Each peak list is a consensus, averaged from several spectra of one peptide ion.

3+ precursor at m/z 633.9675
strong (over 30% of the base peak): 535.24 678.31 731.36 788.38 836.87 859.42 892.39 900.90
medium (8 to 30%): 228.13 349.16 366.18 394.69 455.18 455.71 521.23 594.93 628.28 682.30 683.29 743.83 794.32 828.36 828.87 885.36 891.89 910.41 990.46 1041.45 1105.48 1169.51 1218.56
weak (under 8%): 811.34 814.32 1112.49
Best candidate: VQWMHIDMAGPVWSDK (confident, 99%)
Elemental formula: C86H126N22O23S2
Bonds covered: 12 of 15
Stretches of unproven order: P11-V12, S14-K16
Fragment annotation: 228.13 = b2, 349.16 = y3, 366.18 = y6++, 394.69 = y7++, 455.18 = internal WMH, 455.71 = b7++, 521.23 = b8++, 535.24 = y4, 628.28 = p-NH3+++, 678.31 = y12++, 682.30 = b5, 731.36 = y6, 743.83 = y13++, 788.38 = y7, 828.36 = y14-NH3++, 828.87 = y14-NH3++ 13C, 836.87 = y14++, 859.42 = y8, 891.89 = y15-H2O++, 900.90 = y15++, 910.41 = b7, 990.46 = y9, 1041.45 = b8, 1105.48 = y10, 1112.49 = b9, 1169.51 = b10, 1218.56 = y11

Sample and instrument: The sample material stems from Zea mays. Fragmentation mode: CID.